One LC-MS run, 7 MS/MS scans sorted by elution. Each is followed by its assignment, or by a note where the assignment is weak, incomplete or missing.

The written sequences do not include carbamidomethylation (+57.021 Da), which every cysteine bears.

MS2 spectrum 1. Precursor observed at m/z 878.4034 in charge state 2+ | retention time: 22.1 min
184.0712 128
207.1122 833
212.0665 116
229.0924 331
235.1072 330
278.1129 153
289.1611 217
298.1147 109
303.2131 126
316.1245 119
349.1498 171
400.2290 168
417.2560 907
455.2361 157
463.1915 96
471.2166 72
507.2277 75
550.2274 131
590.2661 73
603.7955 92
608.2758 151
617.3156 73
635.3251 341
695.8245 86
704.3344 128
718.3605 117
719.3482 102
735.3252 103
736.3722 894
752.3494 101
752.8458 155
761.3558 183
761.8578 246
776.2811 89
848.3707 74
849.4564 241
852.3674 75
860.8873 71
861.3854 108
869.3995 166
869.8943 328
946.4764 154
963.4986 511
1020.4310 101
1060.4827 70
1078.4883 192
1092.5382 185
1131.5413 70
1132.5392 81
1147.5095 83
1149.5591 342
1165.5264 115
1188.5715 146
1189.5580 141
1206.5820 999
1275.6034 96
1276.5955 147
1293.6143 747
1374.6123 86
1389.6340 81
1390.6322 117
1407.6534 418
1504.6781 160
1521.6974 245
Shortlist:
1. AYNNSGGENITW(+31.99)NRK 90%
Chemical formula: C73H110N24O27
Monoisotopic mass: 1754.7972 Da
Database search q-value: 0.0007
Order taken from the database: A1-Y2, R14-K15
Labelled peaks:
184.0712 128 none
207.1122 833 a2
212.0665 116 none
229.0924 331 internal NN
235.1072 330 b2
278.1129 153 internal YN
289.1611 217 none
298.1147 109 internal NNS-H2O
303.2131 126 y2
316.1245 119 internal NNS
349.1498 171 b3
400.2290 168 y3-NH3
417.2560 907 y3
455.2361 157 none
463.1915 96 b4
471.2166 72 none
507.2277 75 none
550.2274 131 b5
590.2661 73 internal TW(+31.99)NR
603.7955 92 y10 2+
608.2758 151 none
617.3156 73 y4-H2O
635.3251 341 y4
695.8245 86 y12-NH3 2+
704.3344 128 y12 2+
718.3605 117 y5-H2O
719.3482 102 y5-NH3
735.3252 103 none
736.3722 894 y5
752.3494 101 y13-H2O 2+
752.8458 155 y13-NH3 2+
761.3558 183 y13 2+
761.8578 246 y13 2+ isotope
776.2811 89 b8-NH3
848.3707 74 none
849.4564 241 y6
852.3674 75 none
860.8873 71 none
861.3854 108 none
869.3995 166 p-H2O 2+
869.8943 328 p-NH3 2+
946.4764 154 y7-NH3
963.4986 511 y7
1020.4310 101 b10
1060.4827 70 none
1078.4883 192 none
1092.5382 185 y8
1131.5413 70 y9-H2O
1132.5392 81 y9-NH3
1147.5095 83 none
1149.5591 342 y9
1165.5264 115 none
1188.5715 146 y10-H2O
1189.5580 141 y10-NH3
1206.5820 999 y10
1275.6034 96 y11-H2O
1276.5955 147 y11-NH3
1293.6143 747 y11
1374.6123 86 none
1389.6340 81 none
1390.6322 117 y12-NH3
1407.6534 418 y12
1504.6781 160 y13-NH3
1521.6974 245 y13

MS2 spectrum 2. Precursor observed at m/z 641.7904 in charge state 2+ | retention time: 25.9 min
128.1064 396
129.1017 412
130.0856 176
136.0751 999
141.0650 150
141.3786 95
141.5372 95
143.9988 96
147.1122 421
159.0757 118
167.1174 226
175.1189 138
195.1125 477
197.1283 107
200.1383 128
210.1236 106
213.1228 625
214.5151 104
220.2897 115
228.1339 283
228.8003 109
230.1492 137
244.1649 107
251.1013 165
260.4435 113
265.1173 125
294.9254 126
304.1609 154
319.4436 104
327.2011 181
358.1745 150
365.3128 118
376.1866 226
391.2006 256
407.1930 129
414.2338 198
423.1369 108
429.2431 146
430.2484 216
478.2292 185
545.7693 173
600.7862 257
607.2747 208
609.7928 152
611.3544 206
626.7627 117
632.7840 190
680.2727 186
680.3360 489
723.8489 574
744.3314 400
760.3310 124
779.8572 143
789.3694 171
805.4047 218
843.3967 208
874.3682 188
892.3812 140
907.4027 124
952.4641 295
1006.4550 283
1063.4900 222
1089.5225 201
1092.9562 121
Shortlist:
1. (+42.01)-LGYYHESPM(+15.99)K 80%
Labelled peaks:
128.1064 396 a1
129.1017 412 y1-H2O
130.0856 176 y1-NH3
136.0751 999 imm(Y)
141.0650 150 none
141.3786 95 none
141.5372 95 none
143.9988 96 none
147.1122 421 y1
159.0757 118 none
167.1174 226 none
175.1189 138 none
195.1125 477 b2-H2O
197.1283 107 none
200.1383 128 none
210.1236 106 none
213.1228 625 b2
214.5151 104 none
220.2897 115 none
228.1339 283 none
228.8003 109 none
230.1492 137 y2-CH4SO
244.1649 107 none
251.1013 165 none
260.4435 113 none
265.1173 125 none
294.9254 126 none
304.1609 154 none
319.4436 104 none
327.2011 181 y3-CH4SO
358.1745 150 b3-H2O
365.3128 118 none
376.1866 226 b3
391.2006 256 y3
407.1930 129 none
414.2338 198 y4-CH4SO
423.1369 108 none
429.2431 146 none
430.2484 216 none
478.2292 185 y4
545.7693 173 none
600.7862 257 none
607.2747 208 y5
609.7928 152 p-CH4SO 2+
611.3544 206 none
626.7627 117 none
632.7840 190 p-H2O 2+
680.2727 186 none
680.3360 489 y6-CH4SO
723.8489 574 none
744.3314 400 y6
760.3310 124 none
779.8572 143 none
789.3694 171 none
805.4047 218 none
843.3967 208 y7-CH4SO
874.3682 188 b7-H2O
892.3812 140 b7
907.4027 124 y7
952.4641 295 none
1006.4550 283 y8-CH4SO
1063.4900 222 none
1089.5225 201 none
1092.9562 121 none

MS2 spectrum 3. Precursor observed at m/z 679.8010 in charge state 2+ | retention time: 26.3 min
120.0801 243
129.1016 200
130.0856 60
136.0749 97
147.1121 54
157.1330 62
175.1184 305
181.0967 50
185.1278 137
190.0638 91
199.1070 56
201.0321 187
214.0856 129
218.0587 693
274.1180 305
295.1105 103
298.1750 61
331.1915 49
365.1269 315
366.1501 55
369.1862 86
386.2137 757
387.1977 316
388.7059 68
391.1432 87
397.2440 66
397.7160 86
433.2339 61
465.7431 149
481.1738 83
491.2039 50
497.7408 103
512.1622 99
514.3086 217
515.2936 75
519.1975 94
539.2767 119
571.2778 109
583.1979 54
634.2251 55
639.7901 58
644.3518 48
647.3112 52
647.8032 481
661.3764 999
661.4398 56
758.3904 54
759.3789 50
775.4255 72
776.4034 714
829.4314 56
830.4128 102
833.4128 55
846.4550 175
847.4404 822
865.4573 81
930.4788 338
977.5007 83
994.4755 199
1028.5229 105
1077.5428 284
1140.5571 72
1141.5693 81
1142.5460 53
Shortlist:
1. GCFM(+15.99)AN(+0.98)FKPNR 99%
Chemical formula: C58H87N17O17S2
Monoisotopic mass: 1357.5907 Da
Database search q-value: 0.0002
Order taken from the database: G1-C2, P9-N10
Labelled peaks:
120.0801 243 imm(F)
129.1016 200 none
130.0856 60 none
136.0749 97 none
147.1121 54 none
157.1330 62 none
175.1184 305 y1
181.0967 50 none
185.1278 137 none
190.0638 91 a2
199.1070 56 none
201.0321 187 none
214.0856 129 none
218.0587 693 b2
274.1180 305 none
295.1105 103 internal FM(+15.99)
298.1750 61 none
331.1915 49 y5 2+
365.1269 315 b3
366.1501 55 internal FM(+15.99)A
369.1862 86 y3-NH3
386.2137 757 y3
387.1977 316 none
388.7059 68 y6 2+
391.1432 87 none
397.2440 66 none
397.7160 86 none
433.2339 61 none
465.7431 149 y8-CH4SO 2+
481.1738 83 internal FM(+15.99)AN(+0.98)
491.2039 50 none
497.7408 103 y8 2+
512.1622 99 b4
514.3086 217 y4
515.2936 75 none
519.1975 94 b5-CH4SO
539.2767 119 y9-CH4SO 2+
571.2778 109 y9 2+
583.1979 54 b5
634.2251 55 b6-CH4SO
639.7901 58 none
644.3518 48 y5-NH3
647.3112 52 none
647.8032 481 p-CH4SO 2+
661.3764 999 y5
661.4398 56 none
758.3904 54 none
759.3789 50 y6-NH3
775.4255 72 none
776.4034 714 y6
829.4314 56 none
830.4128 102 y7-NH3
833.4128 55 none
846.4550 175 none
847.4404 822 y7
865.4573 81 none
930.4788 338 y8-CH4SO
977.5007 83 none
994.4755 199 y8
1028.5229 105 none
1077.5428 284 y9-CH4SO
1140.5571 72 none
1141.5693 81 none
1142.5460 53 none

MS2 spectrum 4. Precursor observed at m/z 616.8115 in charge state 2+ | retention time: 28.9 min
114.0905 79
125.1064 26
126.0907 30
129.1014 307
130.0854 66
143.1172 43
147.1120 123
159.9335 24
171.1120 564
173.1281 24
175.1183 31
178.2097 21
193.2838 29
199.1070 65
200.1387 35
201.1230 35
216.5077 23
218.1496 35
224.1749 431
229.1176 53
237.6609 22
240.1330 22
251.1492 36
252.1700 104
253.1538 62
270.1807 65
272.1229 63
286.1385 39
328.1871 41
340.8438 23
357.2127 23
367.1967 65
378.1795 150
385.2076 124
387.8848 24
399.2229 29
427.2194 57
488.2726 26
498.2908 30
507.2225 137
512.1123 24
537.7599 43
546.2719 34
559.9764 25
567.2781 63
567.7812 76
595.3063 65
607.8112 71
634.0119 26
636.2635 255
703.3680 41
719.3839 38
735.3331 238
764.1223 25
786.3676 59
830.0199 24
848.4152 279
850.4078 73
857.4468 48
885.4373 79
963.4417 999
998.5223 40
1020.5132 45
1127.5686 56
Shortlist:
1. (+42.01)-VKDLVEECAK 80%
Labelled peaks:
114.0905 79 a1
125.1064 26 none
126.0907 30 none
129.1014 307 y1-H2O
130.0854 66 y1-NH3
143.1172 43 none
147.1120 123 y1
159.9335 24 none
171.1120 564 none
173.1281 24 none
175.1183 31 none
178.2097 21 none
193.2838 29 none
199.1070 65 none
200.1387 35 y2-H2O
201.1230 35 y2-NH3
216.5077 23 none
218.1496 35 y2
224.1749 431 none
229.1176 53 internal DL
237.6609 22 none
240.1330 22 none
251.1492 36 none
252.1700 104 b2-H2O
253.1538 62 b2-NH3
270.1807 65 b2
272.1229 63 none
286.1385 39 none
328.1871 41 internal DLV
340.8438 23 none
357.2127 23 a3
367.1967 65 b3-H2O
378.1795 150 y3
385.2076 124 b3
387.8848 24 none
399.2229 29 none
427.2194 57 none
488.2726 26 none
498.2908 30 b4
507.2225 137 y4
512.1123 24 none
537.7599 43 y9-NH3 2+
546.2719 34 y9 2+
559.9764 25 none
567.2781 63 none
567.7812 76 none
595.3063 65 none
607.8112 71 p-H2O 2+
634.0119 26 none
636.2635 255 y5
703.3680 41 none
719.3839 38 none
735.3331 238 y6
764.1223 25 none
786.3676 59 none
830.0199 24 none
848.4152 279 y7
850.4078 73 none
857.4468 48 none
885.4373 79 none
963.4417 999 y8
998.5223 40 none
1020.5132 45 none
1127.5686 56 none

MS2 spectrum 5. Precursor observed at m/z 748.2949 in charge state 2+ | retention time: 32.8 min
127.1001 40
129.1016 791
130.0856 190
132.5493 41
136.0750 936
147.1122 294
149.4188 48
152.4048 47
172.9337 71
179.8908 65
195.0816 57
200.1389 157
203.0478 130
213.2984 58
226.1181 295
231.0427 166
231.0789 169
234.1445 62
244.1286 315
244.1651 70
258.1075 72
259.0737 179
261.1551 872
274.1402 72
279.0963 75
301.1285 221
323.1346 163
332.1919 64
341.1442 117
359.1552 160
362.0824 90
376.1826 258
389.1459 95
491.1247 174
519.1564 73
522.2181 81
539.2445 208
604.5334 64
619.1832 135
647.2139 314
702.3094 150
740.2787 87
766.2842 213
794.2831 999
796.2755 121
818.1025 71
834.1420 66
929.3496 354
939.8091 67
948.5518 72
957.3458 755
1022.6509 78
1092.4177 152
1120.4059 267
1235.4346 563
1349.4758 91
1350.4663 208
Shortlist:
1. M(+15.99)E(-18.01)MEQFYYDNK 85%
Chemical formula: C66H90N14O22S2
Monoisotopic mass: 1494.5796 Da
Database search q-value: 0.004
Order taken from the database: M1-E2, M3-E4
Labelled peaks:
127.1001 40 none
129.1016 791 y1-H2O
130.0856 190 y1-NH3
132.5493 41 none
136.0750 936 imm(Y)
147.1122 294 y1
149.4188 48 none
152.4048 47 none
172.9337 71 none
179.8908 65 none
195.0816 57 none
200.1389 157 none
203.0478 130 none
213.2984 58 none
226.1181 295 none
231.0427 166 none
231.0789 169 a2
234.1445 62 none
244.1286 315 y2-NH3
244.1651 70 none
258.1075 72 internal EQ
259.0737 179 b2
261.1551 872 y2
274.1402 72 none
279.0963 75 internal YD
301.1285 221 none
323.1346 163 none
332.1919 64 none
341.1442 117 none
359.1552 160 y3-NH3
362.0824 90 none
376.1826 258 y3
389.1459 95 internal MEQ
491.1247 174 none
519.1564 73 b4
522.2181 81 y4-NH3
539.2445 208 y4
604.5334 64 none
619.1832 135 none
647.2139 314 b5
702.3094 150 y5
740.2787 87 none
766.2842 213 a6
794.2831 999 b6
796.2755 121 none
818.1025 71 none
834.1420 66 none
929.3496 354 a7
939.8091 67 none
948.5518 72 none
957.3458 755 b7
1022.6509 78 none
1092.4177 152 a8
1120.4059 267 b8
1235.4346 563 b9
1349.4758 91 b10
1350.4663 208 none

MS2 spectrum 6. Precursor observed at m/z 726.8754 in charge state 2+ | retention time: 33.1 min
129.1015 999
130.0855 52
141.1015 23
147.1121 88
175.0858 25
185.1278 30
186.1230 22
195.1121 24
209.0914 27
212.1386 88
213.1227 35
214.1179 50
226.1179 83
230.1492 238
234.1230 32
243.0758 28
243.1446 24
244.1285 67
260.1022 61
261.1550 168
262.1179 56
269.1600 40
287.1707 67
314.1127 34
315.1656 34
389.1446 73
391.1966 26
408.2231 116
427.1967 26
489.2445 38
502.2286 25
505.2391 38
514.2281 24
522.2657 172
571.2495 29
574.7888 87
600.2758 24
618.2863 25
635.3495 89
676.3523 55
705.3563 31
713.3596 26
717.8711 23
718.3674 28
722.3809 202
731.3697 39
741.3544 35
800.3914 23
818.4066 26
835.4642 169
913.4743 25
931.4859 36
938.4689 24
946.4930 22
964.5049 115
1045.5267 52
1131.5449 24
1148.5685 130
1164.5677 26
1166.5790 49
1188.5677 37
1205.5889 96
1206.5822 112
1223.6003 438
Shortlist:
1. TKGW(+15.99)ELSLNFNK 90%
Chemical formula: C66H101N17O20
Monoisotopic mass: 1451.7409 Da
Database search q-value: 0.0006
Order taken from the database: none
Labelled peaks:
129.1015 999 y1-H2O
130.0855 52 y1-NH3
141.1015 23 none
147.1121 88 y1
175.0858 25 none
185.1278 30 none
186.1230 22 internal KG
195.1121 24 none
209.0914 27 none
212.1386 88 b2-H2O
213.1227 35 b2-NH3
214.1179 50 none
226.1179 83 none
230.1492 238 b2
234.1230 32 internal NF-CO
243.0758 28 none
243.1446 24 y2-H2O
244.1285 67 y2-NH3
260.1022 61 internal GW(+15.99)
261.1550 168 y2
262.1179 56 internal NF
269.1600 40 b3-H2O
287.1707 67 b3
314.1127 34 none
315.1656 34 internal SLN
389.1446 73 internal GW(+15.99)E
391.1966 26 y3-NH3
408.2231 116 y3
427.1967 26 none
489.2445 38 b4
502.2286 25 internal GW(+15.99)EL
505.2391 38 y4-NH3
514.2281 24 none
522.2657 172 y4
571.2495 29 none
574.7888 87 y9-H2O 2+
600.2758 24 b5-H2O
618.2863 25 b5
635.3495 89 y5
676.3523 55 y11 2+
705.3563 31 y6-NH3
713.3596 26 b6-H2O
717.8711 23 p-H2O 2+
718.3674 28 p-NH3 2+
722.3809 202 y6
731.3697 39 b6
741.3544 35 none
800.3914 23 b7-H2O
818.4066 26 b7
835.4642 169 y7
913.4743 25 b8-H2O
931.4859 36 b8
938.4689 24 none
946.4930 22 y8-H2O
964.5049 115 y8
1045.5267 52 b9
1131.5449 24 none
1148.5685 130 y9-H2O
1164.5677 26 none
1166.5790 49 y9
1188.5677 37 none
1205.5889 96 y10-H2O
1206.5822 112 y10-NH3
1223.6003 438 y10

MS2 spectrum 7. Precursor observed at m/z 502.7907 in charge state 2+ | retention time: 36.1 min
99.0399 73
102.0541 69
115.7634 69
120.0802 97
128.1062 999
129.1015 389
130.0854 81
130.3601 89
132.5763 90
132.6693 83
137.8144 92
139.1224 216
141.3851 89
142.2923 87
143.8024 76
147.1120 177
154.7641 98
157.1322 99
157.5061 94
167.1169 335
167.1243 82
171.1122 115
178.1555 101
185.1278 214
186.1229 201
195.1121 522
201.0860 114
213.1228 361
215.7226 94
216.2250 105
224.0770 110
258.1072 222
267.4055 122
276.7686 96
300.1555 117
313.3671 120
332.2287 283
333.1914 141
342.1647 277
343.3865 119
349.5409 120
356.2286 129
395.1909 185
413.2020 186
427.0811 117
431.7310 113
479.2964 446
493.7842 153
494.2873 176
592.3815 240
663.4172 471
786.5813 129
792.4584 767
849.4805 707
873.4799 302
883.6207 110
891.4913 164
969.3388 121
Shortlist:
1. (+42.01)-IGEAIFGKK 80%
Labelled peaks:
99.0399 73 none
102.0541 69 imm(E)
115.7634 69 none
120.0802 97 imm(F)
128.1062 999 a1
129.1015 389 y1-H2O
130.0854 81 y1-NH3
130.3601 89 none
132.5763 90 none
132.6693 83 none
137.8144 92 none
139.1224 216 none
141.3851 89 none
142.2923 87 none
143.8024 76 none
147.1120 177 y1
154.7641 98 none
157.1322 99 none
157.5061 94 none
167.1169 335 none
167.1243 82 none
171.1122 115 none
178.1555 101 none
185.1278 214 a2
186.1229 201 internal GK
195.1121 522 b2-H2O
201.0860 114 internal EA
213.1228 361 b2
215.7226 94 none
216.2250 105 none
224.0770 110 none
258.1072 222 internal GEA
267.4055 122 none
276.7686 96 none
300.1555 117 none
313.3671 120 none
332.2287 283 y3
333.1914 141 internal FGK
342.1647 277 b3
343.3865 119 none
349.5409 120 none
356.2286 129 none
395.1909 185 b4-H2O
413.2020 186 b4
427.0811 117 none
431.7310 113 none
479.2964 446 y4
493.7842 153 p-H2O 2+
494.2873 176 p-H2O 2+ isotope
592.3815 240 y5
663.4172 471 y6
786.5813 129 none
792.4584 767 y7
849.4805 707 y8
873.4799 302 none
883.6207 110 none
891.4913 164 none
969.3388 121 none

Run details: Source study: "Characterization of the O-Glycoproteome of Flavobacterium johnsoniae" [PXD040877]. Organism: Flavobacterium johnsoniae UW101. Conditions of this sample: strain: UW101; extract: SDS-PAGE gel bands, trypsin digest. The peptides come from proteins digested with trypsin. Instrument: Orbitrap Fusion Lumos.